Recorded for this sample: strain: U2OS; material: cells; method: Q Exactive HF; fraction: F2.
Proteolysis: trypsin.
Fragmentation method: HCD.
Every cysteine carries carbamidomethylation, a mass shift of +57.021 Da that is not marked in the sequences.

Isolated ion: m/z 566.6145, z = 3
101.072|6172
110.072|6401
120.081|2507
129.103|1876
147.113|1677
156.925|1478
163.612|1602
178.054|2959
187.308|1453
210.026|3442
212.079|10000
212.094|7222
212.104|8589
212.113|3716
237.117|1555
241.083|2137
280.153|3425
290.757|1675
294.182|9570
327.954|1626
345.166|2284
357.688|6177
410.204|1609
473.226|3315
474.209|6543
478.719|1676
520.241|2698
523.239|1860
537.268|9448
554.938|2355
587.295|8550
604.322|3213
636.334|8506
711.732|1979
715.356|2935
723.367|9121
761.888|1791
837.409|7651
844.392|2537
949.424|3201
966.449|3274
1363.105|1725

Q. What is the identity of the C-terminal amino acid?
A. Residue: lysine (K).

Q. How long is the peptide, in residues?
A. Number of residues: 14.

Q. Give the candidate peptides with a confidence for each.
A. QPHQIQENSVQDFK
Probability correct: 99%

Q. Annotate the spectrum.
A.
- y2, 294.182
- y4, 537.268
- y6, 723.367
- b5-17, 587.295
- y5, 636.334
- y7, 837.409
- b4-17, 474.209
- H immonium, 110.072
- b6-18^2, 357.688
- a1, 101.072
- b4-18, 473.226
- y8, 966.449
- b5, 604.322
- y8-17, 949.424
- b6-17, 715.356
- y4-17, 520.241
- b7-17, 844.392
- F immonium, 120.081
- b3-18, 345.166
- y1-18, 129.103
- b9-17^2, 523.239
- y1, 147.113
- y7-18^2, 410.204
- b4-18^2, 237.117

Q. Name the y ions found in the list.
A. y1, y2, y4, y5, y6, y7 and y8.

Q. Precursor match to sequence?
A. Theoretical m/z 566.6129; mass error +2.8 ppm.

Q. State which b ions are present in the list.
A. b5.